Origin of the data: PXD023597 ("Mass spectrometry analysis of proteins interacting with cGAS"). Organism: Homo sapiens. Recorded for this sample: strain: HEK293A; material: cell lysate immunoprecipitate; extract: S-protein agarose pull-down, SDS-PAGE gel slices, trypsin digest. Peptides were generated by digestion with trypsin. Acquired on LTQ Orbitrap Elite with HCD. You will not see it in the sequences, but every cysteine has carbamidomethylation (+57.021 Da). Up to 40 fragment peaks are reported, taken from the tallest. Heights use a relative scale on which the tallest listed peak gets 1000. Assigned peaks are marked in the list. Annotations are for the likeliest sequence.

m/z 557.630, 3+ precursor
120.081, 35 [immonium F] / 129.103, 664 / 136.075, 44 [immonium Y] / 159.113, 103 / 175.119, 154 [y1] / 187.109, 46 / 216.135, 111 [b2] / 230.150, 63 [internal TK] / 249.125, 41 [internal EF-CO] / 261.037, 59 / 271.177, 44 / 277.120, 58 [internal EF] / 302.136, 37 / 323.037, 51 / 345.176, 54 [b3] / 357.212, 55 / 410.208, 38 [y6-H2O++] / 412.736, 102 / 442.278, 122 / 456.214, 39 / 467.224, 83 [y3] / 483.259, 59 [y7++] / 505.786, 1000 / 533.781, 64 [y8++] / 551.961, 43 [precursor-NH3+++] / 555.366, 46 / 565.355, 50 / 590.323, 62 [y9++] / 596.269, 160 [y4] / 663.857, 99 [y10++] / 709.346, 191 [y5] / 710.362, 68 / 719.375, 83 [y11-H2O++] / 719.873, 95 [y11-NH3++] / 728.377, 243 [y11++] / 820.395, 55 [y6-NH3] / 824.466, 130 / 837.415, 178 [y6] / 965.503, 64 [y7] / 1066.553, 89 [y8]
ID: SKEFLTKQIEYER
ID confidence: 99%
Mods: none | Calculated monoisotopic mass: 1669.8675 Da | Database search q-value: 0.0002 | Protein: Cyclic GMP-AMP synthase (CGAS, Q8N884) | Protein positions: 500-512 | Measured neutral mass: 1669.868 Da